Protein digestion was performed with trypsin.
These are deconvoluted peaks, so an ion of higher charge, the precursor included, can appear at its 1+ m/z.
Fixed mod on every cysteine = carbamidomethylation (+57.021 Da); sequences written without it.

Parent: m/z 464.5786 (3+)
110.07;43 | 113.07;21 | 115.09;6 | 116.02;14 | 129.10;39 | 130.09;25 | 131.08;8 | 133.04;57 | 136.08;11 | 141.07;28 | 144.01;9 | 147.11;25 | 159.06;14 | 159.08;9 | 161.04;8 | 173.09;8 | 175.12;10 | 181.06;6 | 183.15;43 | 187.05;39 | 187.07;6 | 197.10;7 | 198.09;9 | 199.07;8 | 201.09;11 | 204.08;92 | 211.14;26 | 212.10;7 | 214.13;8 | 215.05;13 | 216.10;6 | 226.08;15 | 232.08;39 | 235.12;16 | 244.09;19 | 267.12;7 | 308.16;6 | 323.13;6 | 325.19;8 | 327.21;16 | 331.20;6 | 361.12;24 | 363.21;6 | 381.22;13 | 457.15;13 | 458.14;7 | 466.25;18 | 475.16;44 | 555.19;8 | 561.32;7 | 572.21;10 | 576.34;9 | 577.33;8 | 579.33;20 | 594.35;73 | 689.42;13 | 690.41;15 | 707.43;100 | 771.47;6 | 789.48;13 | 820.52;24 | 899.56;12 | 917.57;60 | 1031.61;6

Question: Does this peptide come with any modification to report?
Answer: No modifications to list.

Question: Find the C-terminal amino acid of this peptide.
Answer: The residue is lysine (K).

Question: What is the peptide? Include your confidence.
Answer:
- CAENPLIGRPHK: confident, 99%

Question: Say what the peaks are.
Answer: y1 at 147.11 | y3 at 381.22 | y5 at 594.35 | y6 at 707.43 | y7 at 820.52 | y8 at 917.57 | y9 at 1031.61 | b2 at 232.08 | b3 at 361.12 | b4 at 475.16 | b5 at 572.21 | y1-H2O at 129.10 | y1-NH3 at 130.09 | y3-H2O at 363.21 | b4-H2O at 457.15 | b5-NH3 at 555.19 | a1 at 133.04 | a2 at 204.08 | int. AE-CO at 173.09 | int. PL-CO at 183.15 | int. AE at 201.09 | int. PL at 211.14 | int. NP at 212.10 | int. GR at 214.13 | int. EN-CO at 216.10 | int. EN-H2O at 226.08 | int. PH at 235.12 | int. EN at 244.09 | int. NPL at 325.19 | int. IGR at 327.21 | imm H at 110.07